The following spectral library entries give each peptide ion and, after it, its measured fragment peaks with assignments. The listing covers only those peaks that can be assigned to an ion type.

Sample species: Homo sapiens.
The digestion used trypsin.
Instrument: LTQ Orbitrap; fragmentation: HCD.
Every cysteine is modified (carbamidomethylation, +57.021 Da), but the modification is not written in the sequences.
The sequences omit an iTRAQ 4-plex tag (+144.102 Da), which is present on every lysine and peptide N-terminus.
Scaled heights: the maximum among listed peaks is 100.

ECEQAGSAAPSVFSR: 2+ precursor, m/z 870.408
```text
peak 120.080 / 36 <immonium F>
peak 158.092 / 29 <y1-NH3>
peak 175.118 / 30 <y1>
peak 274.154 / 23 <b1>
peak 409.219 / 40 <y3>
peak 434.184 / 46 <b2>
peak 535.233 / 30 <a3>
peak 563.227 / 84 <b3>
peak 691.286 / 92 <b4>
peak 692.372 / 100 <y6>
peak 762.322 / 34 <b5>
peak 763.407 / 27 <y7>
```
Estimated probability: 99%

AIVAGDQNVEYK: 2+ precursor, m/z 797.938
```text
peak 188.154 / 16 <a1>
peak 216.150 / 53 <b1>
peak 291.216 / 42 <y1>
peak 301.237 / 11 <a2>
peak 329.233 / 59 <b2>
peak 400.306 / 39 <a3>
peak 428.301 / 50 <b3>
peak 454.281 / 100 <y2>
peak 499.338 / 24 <b4>
peak 556.361 / 4 <b5>
peak 565.313 / 24 <y3-H2O>
peak 583.322 / 18 <y3>
peak 671.387 / 14 <b6>
peak 682.393 / 10 <y4>
peak 924.497 / 3 <y6>
```
Estimated probability: 99%